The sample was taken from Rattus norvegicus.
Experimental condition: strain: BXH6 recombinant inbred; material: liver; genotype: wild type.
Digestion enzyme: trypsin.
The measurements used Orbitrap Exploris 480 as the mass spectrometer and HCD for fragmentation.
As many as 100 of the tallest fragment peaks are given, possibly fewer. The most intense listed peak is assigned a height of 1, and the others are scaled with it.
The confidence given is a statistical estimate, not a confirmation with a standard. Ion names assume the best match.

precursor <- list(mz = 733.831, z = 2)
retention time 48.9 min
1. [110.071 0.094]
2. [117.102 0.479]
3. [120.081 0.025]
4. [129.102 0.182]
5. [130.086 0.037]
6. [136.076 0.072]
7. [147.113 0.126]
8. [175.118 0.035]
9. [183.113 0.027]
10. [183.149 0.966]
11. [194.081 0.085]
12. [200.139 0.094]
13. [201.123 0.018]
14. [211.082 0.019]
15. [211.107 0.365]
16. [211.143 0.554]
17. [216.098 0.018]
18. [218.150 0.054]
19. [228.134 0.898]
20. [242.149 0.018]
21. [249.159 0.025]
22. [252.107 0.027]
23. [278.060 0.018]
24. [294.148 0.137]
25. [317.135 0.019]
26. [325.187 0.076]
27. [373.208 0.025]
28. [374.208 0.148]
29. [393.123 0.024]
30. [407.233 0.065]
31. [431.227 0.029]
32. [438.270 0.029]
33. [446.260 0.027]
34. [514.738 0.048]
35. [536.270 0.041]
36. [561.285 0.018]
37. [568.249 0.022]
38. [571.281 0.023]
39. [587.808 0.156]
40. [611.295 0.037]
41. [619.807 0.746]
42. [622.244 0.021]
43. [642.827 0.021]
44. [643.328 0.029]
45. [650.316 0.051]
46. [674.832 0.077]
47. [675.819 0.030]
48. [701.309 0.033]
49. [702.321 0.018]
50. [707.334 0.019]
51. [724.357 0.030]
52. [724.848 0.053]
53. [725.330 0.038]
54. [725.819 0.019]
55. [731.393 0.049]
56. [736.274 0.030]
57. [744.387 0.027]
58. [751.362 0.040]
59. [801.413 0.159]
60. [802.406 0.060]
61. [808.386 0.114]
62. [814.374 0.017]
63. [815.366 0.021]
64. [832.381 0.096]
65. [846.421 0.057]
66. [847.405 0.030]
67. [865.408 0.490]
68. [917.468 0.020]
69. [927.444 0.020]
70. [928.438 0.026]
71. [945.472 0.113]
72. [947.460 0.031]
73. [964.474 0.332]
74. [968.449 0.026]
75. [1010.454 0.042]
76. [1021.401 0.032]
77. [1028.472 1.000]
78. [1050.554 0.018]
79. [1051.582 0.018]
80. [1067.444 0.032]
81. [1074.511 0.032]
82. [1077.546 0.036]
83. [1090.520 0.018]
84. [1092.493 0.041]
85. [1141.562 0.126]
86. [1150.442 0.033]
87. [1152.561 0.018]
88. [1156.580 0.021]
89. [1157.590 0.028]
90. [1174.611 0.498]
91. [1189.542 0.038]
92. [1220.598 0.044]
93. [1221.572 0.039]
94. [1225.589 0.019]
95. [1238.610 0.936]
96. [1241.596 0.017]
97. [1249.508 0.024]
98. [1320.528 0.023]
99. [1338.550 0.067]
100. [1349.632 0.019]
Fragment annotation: 147.113 [y1 +K], 218.150 [y2 +A], 446.260 [y4 +EV], 561.285 [y5 +D], 731.393 [y7 +GI], 846.421 [y8 +D], 945.472 [y9 +V], 1074.511 [y10 +E], 1189.542 [y11 +D], 1338.550 [y12 +C(+45.99)], 393.123 [b3 +KC(+45.99)D], 736.274 [b6 +EVD], 1021.401 [b9 +GID], 1150.442 [b10 +E], 1249.508 [b11 +V], 1320.528 [b12 +A], 129.102 [y1-H2O], 130.086 [y1-NH3], 200.139 [y2-H2O], 201.123 [y2-NH3]
Call: KC(+45.99)DEVDGIDEVAK
Assignment confidence: fairly confident
Modified residues: methylthio (MMTS) blocking on C2
Matched intensity: 10%
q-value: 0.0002
Organism: Rattus norvegicus
Measured neutral mass: 1465.647 Da
Likely interfering peptide: VQPIYGGTNEIM(+15.99)K (2+, m/z 733.37): 228.134 [b2], 294.148 [y2], 325.187 [b3], 407.233 [y3], 438.270 [b4], 536.270 [y4], 650.316 [y5], 751.362 [y6], 808.386 [y7], 865.408 [y8], 1028.472 [y9], 1238.610 [y11]